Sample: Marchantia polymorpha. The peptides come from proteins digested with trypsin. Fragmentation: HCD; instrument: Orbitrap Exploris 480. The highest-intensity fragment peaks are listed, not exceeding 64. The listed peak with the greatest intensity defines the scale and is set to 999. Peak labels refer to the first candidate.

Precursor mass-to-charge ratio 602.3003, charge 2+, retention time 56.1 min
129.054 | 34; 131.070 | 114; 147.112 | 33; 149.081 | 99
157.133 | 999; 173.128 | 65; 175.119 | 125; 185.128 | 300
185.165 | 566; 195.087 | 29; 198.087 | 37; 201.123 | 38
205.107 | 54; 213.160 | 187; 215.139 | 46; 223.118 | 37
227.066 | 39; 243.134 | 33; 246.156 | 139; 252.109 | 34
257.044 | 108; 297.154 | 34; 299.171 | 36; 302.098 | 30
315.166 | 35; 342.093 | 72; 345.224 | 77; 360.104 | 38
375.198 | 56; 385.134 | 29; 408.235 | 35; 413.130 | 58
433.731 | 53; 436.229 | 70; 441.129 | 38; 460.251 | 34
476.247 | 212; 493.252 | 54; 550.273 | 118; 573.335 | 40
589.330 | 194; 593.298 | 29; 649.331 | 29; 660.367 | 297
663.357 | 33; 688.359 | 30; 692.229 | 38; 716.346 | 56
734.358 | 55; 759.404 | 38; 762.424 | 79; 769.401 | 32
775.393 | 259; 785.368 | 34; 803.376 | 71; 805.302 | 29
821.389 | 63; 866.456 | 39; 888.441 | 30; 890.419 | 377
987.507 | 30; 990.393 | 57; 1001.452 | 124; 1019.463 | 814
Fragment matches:
y1 +R	175.119
y2 +A	246.156
y3 +E	375.198
y4 +T	476.247
y5 +L	589.330
y6 +A	660.367
y7 +D	775.393
y8 +D	890.419
y9 +E	1019.463
b2 +AI	185.128
y9-H2O	1001.452
a2	157.133
internal-LT	215.139
internal-IE	243.134
internal-DDA	302.098
internal-EDD-H2O	342.093
internal-EDD	360.104
Rank 1: AIEDDALTEAR 90%
PTMs: none
Species: Marchantia polymorpha